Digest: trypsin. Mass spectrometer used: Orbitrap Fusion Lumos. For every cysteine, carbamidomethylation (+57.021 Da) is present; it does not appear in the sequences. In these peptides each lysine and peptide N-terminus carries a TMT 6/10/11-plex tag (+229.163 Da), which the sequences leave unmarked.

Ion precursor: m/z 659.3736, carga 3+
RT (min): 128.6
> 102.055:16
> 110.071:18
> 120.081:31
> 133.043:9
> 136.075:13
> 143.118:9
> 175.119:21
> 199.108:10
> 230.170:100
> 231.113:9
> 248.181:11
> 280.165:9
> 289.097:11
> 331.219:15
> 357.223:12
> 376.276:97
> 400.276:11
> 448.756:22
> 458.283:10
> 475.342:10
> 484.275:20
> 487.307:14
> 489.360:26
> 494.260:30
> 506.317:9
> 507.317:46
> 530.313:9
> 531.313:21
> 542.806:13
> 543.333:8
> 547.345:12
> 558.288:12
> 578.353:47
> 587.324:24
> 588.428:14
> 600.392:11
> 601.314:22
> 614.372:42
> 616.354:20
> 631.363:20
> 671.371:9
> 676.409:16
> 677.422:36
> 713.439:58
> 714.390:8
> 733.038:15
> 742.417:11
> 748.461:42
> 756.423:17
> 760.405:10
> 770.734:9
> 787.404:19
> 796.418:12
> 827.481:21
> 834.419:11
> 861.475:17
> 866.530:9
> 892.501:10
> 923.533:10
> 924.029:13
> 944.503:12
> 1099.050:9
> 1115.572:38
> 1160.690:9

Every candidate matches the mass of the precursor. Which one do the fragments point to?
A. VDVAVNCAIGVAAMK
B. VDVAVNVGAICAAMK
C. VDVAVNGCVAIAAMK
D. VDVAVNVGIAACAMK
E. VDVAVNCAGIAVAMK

E

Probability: 0.99
Marked peaks: 376.276: y1 +K; 507.317: y2 +M; 578.353: y3 +A; 677.422: y4 +V; 748.461: y5 +A; 543.333: b3 +VDV; 614.372: b4 +A; 713.439: b5 +V; 827.481: b6 +N; 1115.572: b9 +CAG; 289.097: int CAG; 133.043: imm(C(cam)); 230.170: intact tag